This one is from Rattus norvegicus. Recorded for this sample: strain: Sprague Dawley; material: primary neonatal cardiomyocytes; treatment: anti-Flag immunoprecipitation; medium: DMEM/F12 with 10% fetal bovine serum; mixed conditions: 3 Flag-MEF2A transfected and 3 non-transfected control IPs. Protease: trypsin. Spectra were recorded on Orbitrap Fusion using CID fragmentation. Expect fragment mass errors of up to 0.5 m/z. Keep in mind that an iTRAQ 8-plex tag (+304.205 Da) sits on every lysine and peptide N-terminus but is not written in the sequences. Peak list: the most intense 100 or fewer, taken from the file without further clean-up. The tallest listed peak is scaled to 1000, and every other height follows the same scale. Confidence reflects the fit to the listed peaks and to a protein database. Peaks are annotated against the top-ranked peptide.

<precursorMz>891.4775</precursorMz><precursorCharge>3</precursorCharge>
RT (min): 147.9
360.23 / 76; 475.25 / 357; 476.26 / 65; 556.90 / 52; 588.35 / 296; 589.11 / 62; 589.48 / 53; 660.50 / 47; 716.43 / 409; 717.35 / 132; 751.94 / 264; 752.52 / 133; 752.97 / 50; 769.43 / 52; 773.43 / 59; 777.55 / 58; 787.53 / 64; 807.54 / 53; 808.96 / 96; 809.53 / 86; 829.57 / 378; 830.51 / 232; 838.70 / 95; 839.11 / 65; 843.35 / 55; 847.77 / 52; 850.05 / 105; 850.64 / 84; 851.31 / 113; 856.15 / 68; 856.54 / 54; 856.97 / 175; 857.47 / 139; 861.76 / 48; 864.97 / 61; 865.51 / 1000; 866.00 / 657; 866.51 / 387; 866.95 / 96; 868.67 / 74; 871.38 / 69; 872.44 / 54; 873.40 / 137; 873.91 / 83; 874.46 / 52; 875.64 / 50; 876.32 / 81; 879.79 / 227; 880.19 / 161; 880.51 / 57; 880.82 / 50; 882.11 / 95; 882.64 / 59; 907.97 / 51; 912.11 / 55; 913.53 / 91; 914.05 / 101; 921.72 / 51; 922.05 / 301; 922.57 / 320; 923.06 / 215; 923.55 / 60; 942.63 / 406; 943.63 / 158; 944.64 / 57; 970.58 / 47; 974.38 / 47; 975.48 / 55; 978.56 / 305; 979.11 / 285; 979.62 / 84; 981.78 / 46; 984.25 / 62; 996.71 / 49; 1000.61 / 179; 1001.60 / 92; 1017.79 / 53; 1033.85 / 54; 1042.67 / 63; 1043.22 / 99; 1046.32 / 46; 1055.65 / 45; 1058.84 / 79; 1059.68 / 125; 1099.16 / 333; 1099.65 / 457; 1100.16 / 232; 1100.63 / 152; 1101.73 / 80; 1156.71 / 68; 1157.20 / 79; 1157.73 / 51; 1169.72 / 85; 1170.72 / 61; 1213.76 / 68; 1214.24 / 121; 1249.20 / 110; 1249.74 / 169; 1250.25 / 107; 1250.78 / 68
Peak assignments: 360.23 = y3; 475.25 = y4; 588.35 = y5; 716.43 = y6; 829.57 = y7; 942.63 = y8; 1055.65 = y9; 1169.72 = y10; 660.50 = b3; 773.43 = b4; 1000.61 = b6; 752.52 = b11^2+; 809.53 = b12^2+; 866.00 = b13^2+; 922.57 = b14^2+; 979.11 = b15^2+; 1043.22 = b16^2+; 1099.65 = b17^2+; 1157.20 = b18^2+; 1214.24 = b19^2+; 1249.74 = b20^2+; 856.97 = b13-H2O^2+; 913.53 = b14-H2O^2+; 476.26 = y4 M+1; 717.35 = y6 M+1; 830.51 = y7 M+1; 943.63 = y8 M+1; 1001.60 = b6 M+1; 1170.72 = y10 M+1
Leading candidate: NQILNLTTDN[Deamidated]ANILLQIDNAR
Conf.: very low
Lower-ranked matches: NQILNLTTDNANILLQ[Deamidated]IDNAR (very low); NQILNLTTDNAN[Deamidated]ILLQIDNAR (very low)
Observed mass: 2671.411 Da